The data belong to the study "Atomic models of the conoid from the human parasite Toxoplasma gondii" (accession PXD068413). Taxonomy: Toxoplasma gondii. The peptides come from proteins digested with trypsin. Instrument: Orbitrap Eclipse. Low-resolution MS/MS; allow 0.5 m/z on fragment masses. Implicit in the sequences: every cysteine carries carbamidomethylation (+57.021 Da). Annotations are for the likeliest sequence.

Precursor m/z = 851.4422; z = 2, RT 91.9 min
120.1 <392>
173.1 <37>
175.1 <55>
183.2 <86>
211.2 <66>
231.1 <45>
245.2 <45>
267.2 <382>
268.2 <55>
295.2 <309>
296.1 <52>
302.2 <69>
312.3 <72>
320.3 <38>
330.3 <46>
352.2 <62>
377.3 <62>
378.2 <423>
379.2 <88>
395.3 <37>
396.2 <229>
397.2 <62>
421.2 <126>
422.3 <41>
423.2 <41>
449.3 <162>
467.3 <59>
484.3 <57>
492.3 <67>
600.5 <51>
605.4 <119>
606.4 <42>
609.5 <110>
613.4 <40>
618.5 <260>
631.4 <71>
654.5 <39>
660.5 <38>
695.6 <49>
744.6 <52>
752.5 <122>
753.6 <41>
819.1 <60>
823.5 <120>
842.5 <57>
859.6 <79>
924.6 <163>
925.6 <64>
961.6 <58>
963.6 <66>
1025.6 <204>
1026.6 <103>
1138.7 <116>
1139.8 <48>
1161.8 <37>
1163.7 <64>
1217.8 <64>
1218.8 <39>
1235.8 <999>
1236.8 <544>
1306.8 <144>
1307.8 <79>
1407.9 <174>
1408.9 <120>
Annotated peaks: 377.3 = y3 +TEK, 492.3 = y4 +D, 605.4 = y5 +L, 752.5 = y6 +F, 823.5 = y7 +A, 924.6 = y8 +T, 1025.6 = y9 +T, 1138.7 = y10 +L, 1235.8 = y11 +P, 618.5 = y11^2, 1306.8 = y12 +A, 1407.9 = y13 +T, 295.2 = b2 +FF, 396.2 = b3 +T, 467.3 = b4 +A, 1217.8 = y11-H2O, 609.5 = y11-H2O^2, 378.2 = b3-H2O, 449.3 = b4-H2O, 660.5 = b6-NH3, 267.2 = a2, 842.5 = precursor-H2O^2, 379.2 = b3-H2O isotope, 397.2 = b3 isotope, 606.4 = y5 isotope, 753.6 = y6 isotope, 925.6 = y8 isotope, 1026.6 = y9 isotope, 1139.8 = y10 isotope, 1236.8 = y11 isotope, 1408.9 = y13 isotope
Shortlist:
1. FFTAPLTTAFLDTEK | high
Molecular formula: C81H120N16O24; Calculated mass: 1700.8661 Da; Mass error: +2.2 ppm; Intensity explained: 71%; Backbone bonds with an ion: 11 of 14; From protein: Uncharacterized protein (TGME49_209490, S8F8V2); Order taken from the database: T13-K15